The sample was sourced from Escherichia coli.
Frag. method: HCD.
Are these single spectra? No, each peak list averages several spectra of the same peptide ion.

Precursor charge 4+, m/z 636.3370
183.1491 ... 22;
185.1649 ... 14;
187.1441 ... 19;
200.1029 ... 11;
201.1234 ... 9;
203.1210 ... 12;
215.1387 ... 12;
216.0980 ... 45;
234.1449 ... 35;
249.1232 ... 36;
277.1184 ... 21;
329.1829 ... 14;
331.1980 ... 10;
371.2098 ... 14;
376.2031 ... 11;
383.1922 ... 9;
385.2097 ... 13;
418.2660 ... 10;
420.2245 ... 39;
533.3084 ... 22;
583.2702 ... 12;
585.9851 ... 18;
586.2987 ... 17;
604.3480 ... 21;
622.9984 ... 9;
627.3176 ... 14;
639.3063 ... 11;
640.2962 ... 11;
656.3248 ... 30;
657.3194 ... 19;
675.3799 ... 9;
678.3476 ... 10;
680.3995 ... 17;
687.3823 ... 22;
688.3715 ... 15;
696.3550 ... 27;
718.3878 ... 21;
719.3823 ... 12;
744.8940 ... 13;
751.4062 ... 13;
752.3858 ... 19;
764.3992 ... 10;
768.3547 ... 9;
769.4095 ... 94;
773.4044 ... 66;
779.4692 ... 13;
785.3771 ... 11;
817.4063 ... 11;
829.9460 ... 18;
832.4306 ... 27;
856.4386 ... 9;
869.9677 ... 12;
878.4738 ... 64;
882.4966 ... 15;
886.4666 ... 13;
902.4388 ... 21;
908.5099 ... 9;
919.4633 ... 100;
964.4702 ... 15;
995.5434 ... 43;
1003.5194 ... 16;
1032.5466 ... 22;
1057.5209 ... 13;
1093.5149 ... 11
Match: TNLQEAQLLGNGK[Carboxy]KAEQWATGLK [0.90]
PTMs: carboxylation on K13
Bond coverage: 7 of 22
Order not fixed by the main ion series: T1-N2, Q4-A6, L8-K14, A15-Q17, W18-A19, T20-K23
Labelled peaks:
183.1491 ... 22 n/a;
185.1649 ... 14 n/a;
187.1441 ... 19 n/a;
200.1029 ... 11 n/a;
201.1234 ... 9 y(4)-NH3^2+;
203.1210 ... 12 n/a;
215.1387 ... 12 n/a;
216.0980 ... 45 b(2);
234.1449 ... 35 n/a;
249.1232 ... 36 n/a;
277.1184 ... 21 n/a;
329.1829 ... 14 b(3);
331.1980 ... 10 n/a;
371.2098 ... 14 n/a;
376.2031 ... 11 n/a;
383.1922 ... 9 n/a;
385.2097 ... 13 n/a;
418.2660 ... 10 y(4);
420.2245 ... 39 n/a;
533.3084 ... 22 n/a;
583.2702 ... 12 n/a;
585.9851 ... 18 n/a;
586.2987 ... 17 n/a;
604.3480 ... 21 n/a;
622.9984 ... 9 n/a;
627.3176 ... 14 n/a;
639.3063 ... 11 b(6)-H2O;
640.2962 ... 11 b(6)-NH3;
656.3248 ... 30 n/a;
657.3194 ... 19 b(6);
675.3799 ... 9 y(6);
678.3476 ... 10 n/a;
680.3995 ... 17 n/a;
687.3823 ... 22 n/a;
688.3715 ... 15 n/a;
696.3550 ... 27 n/a;
718.3878 ... 21 n/a;
719.3823 ... 12 n/a;
744.8940 ... 13 n/a;
751.4062 ... 13 n/a;
752.3858 ... 19 n/a;
764.3992 ... 10 n/a;
768.3547 ... 9 b(7)-NH3;
769.4095 ... 94 n/a;
773.4044 ... 66 n/a;
779.4692 ... 13 n/a;
785.3771 ... 11 b(7);
817.4063 ... 11 n/a;
829.9460 ... 18 n/a;
832.4306 ... 27 n/a;
856.4386 ... 9 n/a;
869.9677 ... 12 n/a;
878.4738 ... 64 n/a;
882.4966 ... 15 n/a;
886.4666 ... 13 n/a;
902.4388 ... 21 n/a;
908.5099 ... 9 n/a;
919.4633 ... 100 n/a;
964.4702 ... 15 n/a;
995.5434 ... 43 n/a;
1003.5194 ... 16 y(9);
1032.5466 ... 22 n/a;
1057.5209 ... 13 n/a;
1093.5149 ... 11 n/a